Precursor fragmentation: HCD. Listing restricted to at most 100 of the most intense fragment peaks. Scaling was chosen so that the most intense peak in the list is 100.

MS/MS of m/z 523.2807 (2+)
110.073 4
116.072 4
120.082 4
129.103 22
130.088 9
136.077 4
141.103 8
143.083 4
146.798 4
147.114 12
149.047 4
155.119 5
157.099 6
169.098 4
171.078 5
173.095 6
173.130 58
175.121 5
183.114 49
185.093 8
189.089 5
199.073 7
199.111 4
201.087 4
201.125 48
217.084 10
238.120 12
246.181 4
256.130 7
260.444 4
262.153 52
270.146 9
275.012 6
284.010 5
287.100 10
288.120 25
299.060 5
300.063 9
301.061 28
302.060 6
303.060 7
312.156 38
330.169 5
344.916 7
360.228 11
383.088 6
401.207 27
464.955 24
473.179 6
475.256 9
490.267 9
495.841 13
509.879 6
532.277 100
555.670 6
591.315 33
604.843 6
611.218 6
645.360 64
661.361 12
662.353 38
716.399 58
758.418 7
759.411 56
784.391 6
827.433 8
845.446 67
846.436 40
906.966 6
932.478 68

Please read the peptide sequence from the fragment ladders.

The precursor sits at m/z 523.2807 with charge 2+, so the neutral mass is 1044.547 Da.

Reading the y ions from the C-terminus, with water plus a proton (19.018) as the start:
y1 147.114: +128.096 = K
y2 246.181: +99.067 = V
y3 360.228: +114.047 = N
y4 475.256: +115.028 = D
y5 532.277: +57.021 = G
y6 645.360: +113.083 = L/I
y7 716.399: +71.039 = A
y8 845.446: +129.047 = E
y9 932.478: +87.032 = S
Beyond the last y ion, up to the whole peptide (MH+): 113.08 = L/I

b series, read from the N-terminus, starting from a proton (1.007):
b2 201.125: +200.118 = a gap consistent with L/I + S, or T + V
b3 330.169: +129.044 = E
b4 401.207: +71.038 = A

Sequence matched: LSEALGDNVK (theoretical mass 1044.545 Da). Telling L from I takes more than these masses.

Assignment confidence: almost certain, 99%
Assignments: 129.103 y1-H2O; 130.088 y1-NH3; 147.114 y1; 173.095 internal EA-CO; 173.130 a2; 183.114 b2-H2O; 189.089 internal SE-CO; 199.073 internal SE-H2O; 201.087 internal EA; 201.125 b2; 217.084 internal SE; 246.181 y2; 287.100 internal GDN; 288.120 internal SEA; 312.156 b3-H2O; 330.169 b3; 360.228 y3; 401.207 b4; 475.256 y4; 532.277 y5; 645.360 y6; 716.399 y7; 827.433 y8-H2O; 845.446 y8; 932.478 y9